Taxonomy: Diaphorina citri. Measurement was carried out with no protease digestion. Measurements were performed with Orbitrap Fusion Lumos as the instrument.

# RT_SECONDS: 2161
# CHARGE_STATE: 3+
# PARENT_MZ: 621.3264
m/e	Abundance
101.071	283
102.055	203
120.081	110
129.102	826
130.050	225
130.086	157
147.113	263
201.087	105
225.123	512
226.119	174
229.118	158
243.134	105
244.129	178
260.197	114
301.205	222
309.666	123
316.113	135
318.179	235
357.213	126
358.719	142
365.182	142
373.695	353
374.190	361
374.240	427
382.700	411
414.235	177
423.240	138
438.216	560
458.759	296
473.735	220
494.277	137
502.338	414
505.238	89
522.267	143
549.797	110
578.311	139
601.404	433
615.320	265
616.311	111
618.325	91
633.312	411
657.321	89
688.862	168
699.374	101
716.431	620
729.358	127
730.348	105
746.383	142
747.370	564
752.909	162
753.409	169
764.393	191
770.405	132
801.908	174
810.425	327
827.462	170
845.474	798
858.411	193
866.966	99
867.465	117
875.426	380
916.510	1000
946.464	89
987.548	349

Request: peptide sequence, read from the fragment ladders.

Neutral precursor mass: 1860.957 Da, from m/z 621.3264 at charge 3+.

y series, C-terminal residue first, counted from water plus a proton (19.018):
y1 147.113: +128.095 = K
y2 260.197: +113.084 = L/I
y3 374.240: +114.043 = N
y4 502.338: +128.098 = K
y5 601.404: +99.066 = V
y6 716.431: +115.027 = D
y7 845.474: +129.043 = E
y8 916.510: +71.036 = A
y9 987.548: +71.038 = A
Whole peptide (MH+) minus the last y ion: 874.42 = a gap, left open

The b series goes from the N-terminus, and its starting value is a proton (1.007):
b1 130.050: +129.043 = a gap consistent with E
b2 243.134: +113.084 = L/I
b 747.370: +504.236 = a gap, left open
b 875.426: +128.056 = Q
b 946.464: +71.038 = A

So far the sequence reads <129.043>L<504.236>QAAEDVKNLK, with masses in place of the unread parts. Leu and Ile weigh the same, so both are written L.

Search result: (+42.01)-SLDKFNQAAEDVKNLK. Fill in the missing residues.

The gap of 129.043 is (+42.01)-S, calculated 129.043.
The gap of 504.236 is DKFN, calculated 504.233.
The whole peptide comes to 1860.958 Da, against 1860.957 measured.

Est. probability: 0.99
What each peak is: 147.113 = y1 | 260.197 = y2 | 374.240 = y3 | 502.338 = y4 | 601.404 = y5 | 301.205 = y5++ | 716.431 = y6 | 358.719 = y6++ | 845.474 = y7 | 423.240 = y7++ | 916.510 = y8 | 458.759 = y8++ | 987.548 = y9 | 494.277 = y9++ | 688.862 = y12++ | 752.909 = y13++ | 810.425 = y14++ | 866.966 = y15++ | 578.311 = y15+++ | 130.050 = b1 | 243.134 = b2 | 747.370 = b6 | 374.190 = b6++ | 875.426 = b7 | 438.216 = b7++ | 946.464 = b8 | 473.735 = b8++ | 129.102 = y1-H2O | 130.086 = y1-NH3 | 357.213 = y3-NH3 | 827.462 = y7-H2O | 414.235 = y7-H2O++ | 549.797 = y10-NH3++ | 801.908 = y14-NH3++ | 225.123 = b2-H2O | 729.358 = b6-H2O | 730.348 = b6-NH3 | 365.182 = b6-H2O++ | 102.055 = a1 | 201.087 = internal-AE | 229.118 = internal-LD | 244.129 = internal-DK | 316.113 = internal-AED | 505.238 = internal-DKFN | 101.071 = immonium Q | 120.081 = immonium F | 753.409 = y13++ isotope | 867.465 = y15++ isotope